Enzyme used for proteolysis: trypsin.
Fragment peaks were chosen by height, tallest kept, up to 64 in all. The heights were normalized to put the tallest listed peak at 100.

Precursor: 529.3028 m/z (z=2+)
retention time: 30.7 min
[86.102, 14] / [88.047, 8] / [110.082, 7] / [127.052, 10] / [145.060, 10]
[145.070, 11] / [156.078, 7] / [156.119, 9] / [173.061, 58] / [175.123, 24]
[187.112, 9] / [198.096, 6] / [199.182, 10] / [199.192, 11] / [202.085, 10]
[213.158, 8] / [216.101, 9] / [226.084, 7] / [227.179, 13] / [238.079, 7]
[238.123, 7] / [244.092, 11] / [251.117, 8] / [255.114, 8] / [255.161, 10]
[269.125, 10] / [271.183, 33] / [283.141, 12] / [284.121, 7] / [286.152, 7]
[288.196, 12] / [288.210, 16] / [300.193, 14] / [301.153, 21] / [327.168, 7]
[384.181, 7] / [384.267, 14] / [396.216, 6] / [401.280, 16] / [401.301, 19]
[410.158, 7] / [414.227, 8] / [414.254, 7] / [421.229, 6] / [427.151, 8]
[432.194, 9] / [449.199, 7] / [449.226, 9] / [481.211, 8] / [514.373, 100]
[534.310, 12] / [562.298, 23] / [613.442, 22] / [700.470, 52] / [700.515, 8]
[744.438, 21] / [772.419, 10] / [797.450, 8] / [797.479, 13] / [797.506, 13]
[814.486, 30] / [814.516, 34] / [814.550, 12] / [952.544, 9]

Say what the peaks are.
ion	m/z
y1	175.123
y2	288.196
y3	401.280
y4	514.373
y5	613.442
y6	700.470
y7	814.516
b2	173.061
b3	244.092
y2-NH3	271.183
y3-NH3	384.267
y7-NH3	797.479
b3-H2O	226.084
b5-H2O	427.151
a2	145.060
a3	216.101
int(SV)	187.112
int(LI-CO)	199.182
int(NS)	202.085
int(VL)	213.158
int(LI)	227.179
int(NSV-H2O)	283.141
int(SVL)	300.193
int(NSV)	301.153

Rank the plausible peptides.
DGANSVLILR
P(correct): 0.99

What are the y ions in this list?
y1, y2, y3, y4, y5, y6 and y7.

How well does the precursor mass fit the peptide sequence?
The calculated m/z comes out at 529.3037, for an error of -1.6 ppm.